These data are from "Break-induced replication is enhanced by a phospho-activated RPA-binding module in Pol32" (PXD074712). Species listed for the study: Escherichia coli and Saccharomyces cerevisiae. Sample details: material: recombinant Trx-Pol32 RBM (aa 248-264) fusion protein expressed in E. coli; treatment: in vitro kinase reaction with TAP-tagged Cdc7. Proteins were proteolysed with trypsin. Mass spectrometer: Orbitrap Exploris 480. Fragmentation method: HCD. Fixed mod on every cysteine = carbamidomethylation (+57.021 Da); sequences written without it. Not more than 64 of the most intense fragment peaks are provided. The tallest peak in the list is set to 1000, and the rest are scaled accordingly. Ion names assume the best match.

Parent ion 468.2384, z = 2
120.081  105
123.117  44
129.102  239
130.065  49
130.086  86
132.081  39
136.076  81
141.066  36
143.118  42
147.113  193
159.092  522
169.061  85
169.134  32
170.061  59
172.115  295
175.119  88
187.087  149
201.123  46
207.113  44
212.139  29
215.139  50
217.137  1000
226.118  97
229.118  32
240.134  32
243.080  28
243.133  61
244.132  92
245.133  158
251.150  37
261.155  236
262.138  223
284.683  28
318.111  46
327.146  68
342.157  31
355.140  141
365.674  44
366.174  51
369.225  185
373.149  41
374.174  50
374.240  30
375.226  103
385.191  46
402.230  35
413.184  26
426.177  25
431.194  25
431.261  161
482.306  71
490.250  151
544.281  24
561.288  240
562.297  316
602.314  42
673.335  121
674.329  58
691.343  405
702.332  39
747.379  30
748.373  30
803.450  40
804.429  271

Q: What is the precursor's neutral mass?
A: M = (m/z − 1.00728) × 2 = 934.462 Da.

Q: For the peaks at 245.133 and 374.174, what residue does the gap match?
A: The interval measures 129.041 and matches glutamate (E), residue mass 129.043.

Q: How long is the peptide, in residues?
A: 8 residues long.

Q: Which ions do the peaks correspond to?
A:
y1 +K: 147.113
y2 +N: 261.155
y3 +L: 374.240
y4 +G: 431.261
y5 +M: 562.297
y6 +E: 691.343
y7 +L: 804.429
b2 +ML: 245.133
b3 +E: 374.174
y1-H2O: 129.102
y1-NH3: 130.086
y2-NH3: 244.132
y6-H2O: 673.335
a2: 217.137
LE-CO internal: 215.139
LE internal: 243.133
EMG internal: 318.111
LEMG internal: 431.194

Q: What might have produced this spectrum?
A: MLEMGLNK
Match probability: 0.99
Other contenders: none in contention
Likely also present: EGWADIDK [z=2] - y2 262.138, b3 373.149, y3 375.226, y4 490.250, y5 561.288